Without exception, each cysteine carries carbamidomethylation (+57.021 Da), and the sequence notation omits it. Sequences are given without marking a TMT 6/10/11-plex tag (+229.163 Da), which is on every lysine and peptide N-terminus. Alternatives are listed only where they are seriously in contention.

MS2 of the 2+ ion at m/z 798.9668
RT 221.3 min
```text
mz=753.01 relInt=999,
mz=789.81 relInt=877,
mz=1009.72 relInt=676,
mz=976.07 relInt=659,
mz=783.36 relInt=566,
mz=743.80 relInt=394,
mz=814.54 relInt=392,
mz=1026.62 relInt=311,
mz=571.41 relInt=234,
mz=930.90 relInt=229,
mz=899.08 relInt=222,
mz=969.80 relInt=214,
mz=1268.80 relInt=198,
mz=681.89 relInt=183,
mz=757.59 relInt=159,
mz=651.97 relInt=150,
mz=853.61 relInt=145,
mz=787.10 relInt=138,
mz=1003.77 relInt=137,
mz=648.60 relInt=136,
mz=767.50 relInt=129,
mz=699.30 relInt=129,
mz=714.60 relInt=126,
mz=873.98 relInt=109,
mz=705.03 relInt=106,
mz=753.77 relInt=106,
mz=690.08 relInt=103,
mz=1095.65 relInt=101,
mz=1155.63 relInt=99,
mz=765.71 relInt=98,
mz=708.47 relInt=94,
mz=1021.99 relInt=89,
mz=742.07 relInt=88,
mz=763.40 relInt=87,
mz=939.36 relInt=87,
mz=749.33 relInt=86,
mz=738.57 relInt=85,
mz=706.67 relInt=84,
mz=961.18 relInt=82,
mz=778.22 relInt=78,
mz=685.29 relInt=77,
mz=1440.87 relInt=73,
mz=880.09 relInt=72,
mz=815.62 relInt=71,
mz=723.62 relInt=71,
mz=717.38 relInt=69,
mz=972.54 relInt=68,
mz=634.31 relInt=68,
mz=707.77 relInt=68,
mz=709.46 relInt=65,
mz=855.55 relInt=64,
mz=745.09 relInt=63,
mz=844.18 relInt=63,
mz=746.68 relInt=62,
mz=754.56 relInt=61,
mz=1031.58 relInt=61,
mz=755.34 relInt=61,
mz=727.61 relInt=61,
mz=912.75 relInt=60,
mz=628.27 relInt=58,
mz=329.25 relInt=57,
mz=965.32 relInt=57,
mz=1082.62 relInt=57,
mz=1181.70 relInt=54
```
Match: VLEPDWLVQLR, probability 0.99
Chemical formula: C72[13C]4H122N17[15N]O19
Calculated mass: 1595.9238 Da
Mass error: -3.0 ppm
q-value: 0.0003
From protein: Protein transport protein Sec16B (Sec16b, Q75N33)
Organism: Rattus norvegicus
Precursor neutral mass: 1595.919 Da
Matched peaks:
329.25 b1
571.41 b3
783.36 b5
789.81 prec-H2O²⁺
814.54 y6
815.62 y6 M+1
1026.62 y8
1082.62 b7
1155.63 y9
1181.70 b8
1268.80 y10

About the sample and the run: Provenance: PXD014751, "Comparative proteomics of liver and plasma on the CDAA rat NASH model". The specimen is from Rattus norvegicus. Recorded for this sample: strain: Han Wistar (RjHan:WI); time: 12 weeks on diet; diet: CDAA and CSAA animals mixed in one TMT plex. The digestion used trypsin. Instrument and fragmentation method: Orbitrap Fusion Lumos, CID. Low-resolution MS/MS; allow 0.5 m/z on fragment masses.